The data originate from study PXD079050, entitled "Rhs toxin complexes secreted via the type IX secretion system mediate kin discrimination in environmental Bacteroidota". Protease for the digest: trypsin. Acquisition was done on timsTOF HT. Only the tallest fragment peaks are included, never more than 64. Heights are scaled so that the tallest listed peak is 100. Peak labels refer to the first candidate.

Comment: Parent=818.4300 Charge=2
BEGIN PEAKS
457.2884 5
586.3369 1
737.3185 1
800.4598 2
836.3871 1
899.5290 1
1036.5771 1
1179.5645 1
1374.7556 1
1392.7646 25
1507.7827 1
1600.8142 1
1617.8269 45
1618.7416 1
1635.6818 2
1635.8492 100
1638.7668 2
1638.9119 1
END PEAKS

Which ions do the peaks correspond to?
457.2884 is y(4) | 586.3369 is y(5) +E | 800.4598 is y(7) +TL | 899.5290 is y(8) +V | 1036.5771 is y(9) +H | 1392.7646 is y(13) | 1507.7827 is y(14) +D | 737.3185 is b(7) | 836.3871 is b(8) +V | 1179.5645 is b(11) +TLE | 1374.7556 is y(13)-18 | 1635.8492 is precursor

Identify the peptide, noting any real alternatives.
QDPTTGHVTLEPGKR
ID confidence: very high

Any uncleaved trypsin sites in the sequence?
Cleavage was missed after K14, for a total of 1.

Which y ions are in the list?
y4, y5, y7, y8, y9, y13 and y14.

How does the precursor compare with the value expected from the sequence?
Referenced to the computed m/z of 818.4261, the error is +4.8 ppm.